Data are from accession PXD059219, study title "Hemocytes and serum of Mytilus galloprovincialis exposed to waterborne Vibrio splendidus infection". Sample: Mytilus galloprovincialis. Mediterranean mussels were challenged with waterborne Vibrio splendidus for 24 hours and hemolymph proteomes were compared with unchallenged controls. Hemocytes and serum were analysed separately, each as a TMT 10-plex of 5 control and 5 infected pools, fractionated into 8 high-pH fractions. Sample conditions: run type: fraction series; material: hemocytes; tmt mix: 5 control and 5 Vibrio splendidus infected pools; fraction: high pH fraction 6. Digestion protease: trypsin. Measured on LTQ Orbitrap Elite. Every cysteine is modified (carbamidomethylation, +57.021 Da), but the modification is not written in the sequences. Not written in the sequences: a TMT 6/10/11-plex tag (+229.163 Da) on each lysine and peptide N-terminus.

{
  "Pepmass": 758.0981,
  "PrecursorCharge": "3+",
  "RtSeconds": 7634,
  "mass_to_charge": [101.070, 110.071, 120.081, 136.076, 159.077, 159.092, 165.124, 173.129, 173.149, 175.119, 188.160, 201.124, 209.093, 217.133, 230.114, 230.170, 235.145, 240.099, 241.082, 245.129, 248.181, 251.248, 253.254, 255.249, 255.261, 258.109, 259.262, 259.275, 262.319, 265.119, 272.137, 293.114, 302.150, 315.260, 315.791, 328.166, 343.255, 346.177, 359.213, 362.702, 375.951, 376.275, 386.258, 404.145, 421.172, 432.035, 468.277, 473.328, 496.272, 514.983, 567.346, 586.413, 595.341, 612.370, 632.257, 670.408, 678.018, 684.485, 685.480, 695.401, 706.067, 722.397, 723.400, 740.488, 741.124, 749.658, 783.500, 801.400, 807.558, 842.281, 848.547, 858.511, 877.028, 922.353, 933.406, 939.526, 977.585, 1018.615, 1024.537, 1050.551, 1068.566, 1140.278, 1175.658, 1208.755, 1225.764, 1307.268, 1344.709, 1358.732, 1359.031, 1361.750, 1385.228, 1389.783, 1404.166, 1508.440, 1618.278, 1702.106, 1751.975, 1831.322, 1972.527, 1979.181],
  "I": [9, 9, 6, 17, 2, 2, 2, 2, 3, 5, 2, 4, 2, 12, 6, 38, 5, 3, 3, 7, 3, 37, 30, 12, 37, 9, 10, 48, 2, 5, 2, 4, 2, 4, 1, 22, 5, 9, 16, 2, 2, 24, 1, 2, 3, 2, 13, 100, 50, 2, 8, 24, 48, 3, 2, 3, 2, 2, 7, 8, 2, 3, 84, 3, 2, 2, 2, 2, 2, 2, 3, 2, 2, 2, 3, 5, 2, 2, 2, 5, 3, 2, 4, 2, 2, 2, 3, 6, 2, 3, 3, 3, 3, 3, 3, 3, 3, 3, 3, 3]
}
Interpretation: EHVQPFTVQEYVLPK (secure)
PTMs: only the fixed ones; Calculated mass: 2271.2669 Da; Precursor mass error: +2.4 ppm; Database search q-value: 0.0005; Protein: Uncharacterized protein (MGAL_10B067178, A0A8B6BNE8); Taxon: Mytilus galloprovincialis; Neutral mass: 2271.272 Da
Ions assigned: 376.275 y(1), 473.328 y(2), 586.413 y(3), 685.480 y(4), 848.547 y(5), 977.585 y(6), 359.213 b(1), 496.272 b(2), 595.341 b(3), 723.400 b(4), 1068.566 b(7), 1050.551 b(7)-H2O, 468.277 a(2), 567.346 a(3), 695.401 a(4), 173.129 int TV-CO, 201.124 int TV, 217.133 int PF-CO, 230.114 int QE-CO, 240.099 int QE-H2O, 245.129 int PF, 258.109 int QE, 265.119 int EY-CO, 293.114 int EY, 328.166 int PFT-H2O, 346.177 int PFT, 421.172 int QEY, 101.070 immonium Q, 110.071 immonium H, 120.081 immonium F, 136.076 immonium Y, 230.170 whole tag